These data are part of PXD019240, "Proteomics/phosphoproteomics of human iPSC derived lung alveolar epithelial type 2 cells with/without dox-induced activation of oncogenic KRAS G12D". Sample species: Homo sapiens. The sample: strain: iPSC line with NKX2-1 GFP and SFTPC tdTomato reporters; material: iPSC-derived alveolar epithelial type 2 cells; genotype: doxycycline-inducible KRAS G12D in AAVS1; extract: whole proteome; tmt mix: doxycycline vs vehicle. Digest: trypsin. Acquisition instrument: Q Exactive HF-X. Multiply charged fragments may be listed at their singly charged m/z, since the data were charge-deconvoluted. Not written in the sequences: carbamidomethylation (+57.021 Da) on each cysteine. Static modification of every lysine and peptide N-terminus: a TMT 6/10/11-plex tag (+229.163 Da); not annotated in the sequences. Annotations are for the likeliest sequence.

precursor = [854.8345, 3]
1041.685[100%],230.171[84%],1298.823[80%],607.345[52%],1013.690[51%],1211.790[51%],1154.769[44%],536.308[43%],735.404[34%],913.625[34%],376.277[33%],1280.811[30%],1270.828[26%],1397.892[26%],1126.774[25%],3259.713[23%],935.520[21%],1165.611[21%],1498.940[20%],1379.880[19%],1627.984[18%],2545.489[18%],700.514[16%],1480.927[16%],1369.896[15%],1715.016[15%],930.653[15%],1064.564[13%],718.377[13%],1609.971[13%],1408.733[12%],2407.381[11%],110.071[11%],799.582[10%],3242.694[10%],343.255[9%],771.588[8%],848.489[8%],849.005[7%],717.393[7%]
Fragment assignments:
376.277 y1 +K
536.308 y2 +C
607.345 y3 +A
735.404 y4 +Q
848.489 y5 +L
935.520 y6 +S
1064.564 y7 +E
1165.611 y8 +T
1408.733 y11 +GSV
343.255 b1 +L
700.514 b2 +K
799.582 b3 +V
913.625 b4 +N
1041.685 b5 +Q
1154.769 b6 +I
1211.790 b7 +G
1298.823 b8 +S
1397.892 b9 +V
1498.940 b10 +T
1627.984 b11 +E
1715.016 b12 +S
717.393 y4-18
718.377 y4-17
1280.811 b8-18
1379.880 b9-18
1480.927 b10-18
1609.971 b11-18
849.005 b12-18^2
771.588 a3
1013.690 a5
1126.774 a6
1270.828 a8
1369.896 a9
230.171 cleaved tag
Leading candidate: LKVNQIGSVTESLQACK, probability 99%
Mods: only the fixed ones
Formula: C103[13C]12H199N26[15N]3O33S
Theoretical neutral mass: 2561.4819 Da
Explained intensity: 92%
Backbone bonds with an ion: 16 of 16
Precursor neutral mass: 2561.482 Da
Peptide ends: one end was not made by the enzyme